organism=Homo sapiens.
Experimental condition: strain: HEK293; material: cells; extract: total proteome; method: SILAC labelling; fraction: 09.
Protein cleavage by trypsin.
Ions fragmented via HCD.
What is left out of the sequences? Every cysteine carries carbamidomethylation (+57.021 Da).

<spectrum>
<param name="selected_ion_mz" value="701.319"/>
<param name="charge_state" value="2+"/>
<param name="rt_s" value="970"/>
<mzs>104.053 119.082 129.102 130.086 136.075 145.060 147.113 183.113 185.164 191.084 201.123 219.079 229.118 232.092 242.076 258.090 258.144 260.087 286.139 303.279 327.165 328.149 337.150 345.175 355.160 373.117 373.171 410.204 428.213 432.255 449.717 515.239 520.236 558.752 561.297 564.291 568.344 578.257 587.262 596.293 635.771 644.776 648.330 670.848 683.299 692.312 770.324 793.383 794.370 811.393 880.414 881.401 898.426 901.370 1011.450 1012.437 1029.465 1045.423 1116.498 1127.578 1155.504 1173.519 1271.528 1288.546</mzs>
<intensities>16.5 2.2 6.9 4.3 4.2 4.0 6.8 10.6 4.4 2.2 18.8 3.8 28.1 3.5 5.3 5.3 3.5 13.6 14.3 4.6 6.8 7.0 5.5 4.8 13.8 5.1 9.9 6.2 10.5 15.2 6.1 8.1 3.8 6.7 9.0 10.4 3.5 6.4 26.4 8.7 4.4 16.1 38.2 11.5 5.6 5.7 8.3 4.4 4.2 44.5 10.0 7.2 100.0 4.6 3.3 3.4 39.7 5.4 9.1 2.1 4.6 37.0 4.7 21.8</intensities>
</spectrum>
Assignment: LDGSMSYSEREK (confidence 0.99)
Modified residues: none | Theoretical neutral mass: 1400.6242 Da | Intensity explained: 81% | Cleavages seen: 10 of 11 | Species: Homo sapiens | Neutral mass: 1400.623 Da
Ion assignments: 104.05 -> immonium M | 129.10 -> y1-H2O | 130.09 -> y1-NH3 | 136.08 -> immonium Y | 145.06 -> internal GS | 147.11 -> y1 | 191.08 -> internal SM-CO | 201.12 -> a2 | 219.08 -> internal SM | 229.12 -> b2 | 242.08 -> internal DGS-H2O | 258.14 -> a3 | 260.09 -> internal DGS | 286.14 -> b3 | 345.18 -> a4 | 355.16 -> b4-H2O | 373.17 -> b4 | 432.26 -> y3 | 449.72 -> y7++ | 515.24 -> y8++ | 558.75 -> y9++ | 561.30 -> y4 | 578.26 -> y10-H2O++ | 587.26 -> y10++ | 635.77 -> y11-H2O++ | 644.78 -> y11++ | 648.33 -> y5 | 692.31 -> p-H2O++ | 793.38 -> y6-H2O | 794.37 -> y6-NH3 | 811.39 -> y6 | 880.41 -> y7-H2O | 881.40 -> y7-NH3 | 898.43 -> y7 | 1011.45 -> y8-H2O | 1012.44 -> y8-NH3 | 1029.47 -> y8 | 1116.50 -> y9 | 1155.50 -> y10-H2O | 1173.52 -> y10 | 1271.53 -> y11-NH3 | 1288.55 -> y11